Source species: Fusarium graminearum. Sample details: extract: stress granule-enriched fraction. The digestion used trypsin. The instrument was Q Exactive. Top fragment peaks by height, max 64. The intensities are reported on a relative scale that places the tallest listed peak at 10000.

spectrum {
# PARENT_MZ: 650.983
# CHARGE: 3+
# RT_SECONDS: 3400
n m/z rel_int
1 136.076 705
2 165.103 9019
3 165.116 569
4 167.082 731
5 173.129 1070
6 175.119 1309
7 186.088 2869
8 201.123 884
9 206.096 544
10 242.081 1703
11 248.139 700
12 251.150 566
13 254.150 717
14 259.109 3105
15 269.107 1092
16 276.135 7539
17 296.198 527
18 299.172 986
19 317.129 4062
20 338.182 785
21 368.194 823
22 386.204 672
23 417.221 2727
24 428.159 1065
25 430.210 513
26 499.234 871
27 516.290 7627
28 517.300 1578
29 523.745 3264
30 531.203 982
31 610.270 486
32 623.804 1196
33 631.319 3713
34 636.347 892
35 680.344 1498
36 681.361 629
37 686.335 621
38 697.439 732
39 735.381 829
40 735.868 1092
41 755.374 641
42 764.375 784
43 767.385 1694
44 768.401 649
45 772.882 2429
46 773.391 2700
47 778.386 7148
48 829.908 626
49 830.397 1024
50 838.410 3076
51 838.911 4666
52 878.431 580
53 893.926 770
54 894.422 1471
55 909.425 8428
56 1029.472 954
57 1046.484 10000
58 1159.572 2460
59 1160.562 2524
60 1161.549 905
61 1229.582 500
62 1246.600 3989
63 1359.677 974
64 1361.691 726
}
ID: FQMGQLSIHMFDVGGQR
Posterior probability: 99%
Not ruled out: none
Modified residues: none
Elemental formula: C85H131N25O24S2
Calculated monoisotopic mass: 1949.9240 Da
Explained intensity: 72%
Bonds covered: 12 of 16
Taxon: Gibberella zeae
Ion assignments: 173.129: int. LS-CO | 175.119: y1 | 186.088: int. GQ | 201.123: int. LS | 248.139: a2 | 251.150: int. IH | 259.109: b2-NH3 | 269.107: int. HM | 276.135: b2 | 299.172: int. GQL | 317.129: int. QMG | 338.182: int. SIH | 386.204: int. GQLS | 417.221: y4 | 430.210: int. MGQL | 516.290: y5 | 523.745: y9++ | 531.203: int. HMFD | 623.804: y11++ | 631.319: y6 | 680.344: y12++ | 735.868: y13-NH3++ | 764.375: y14-NH3++ | 772.882: y14++ | 778.386: y7 | 838.410: y15++ | 838.911: y15++ isotope | 893.926: y16-NH3++ | 894.422: y16-NH3++ isotope | 909.425: y8 | 1046.484: y9 | 1159.572: y10 | 1229.582: y11-NH3 | 1246.600: y11 | 1359.677: y12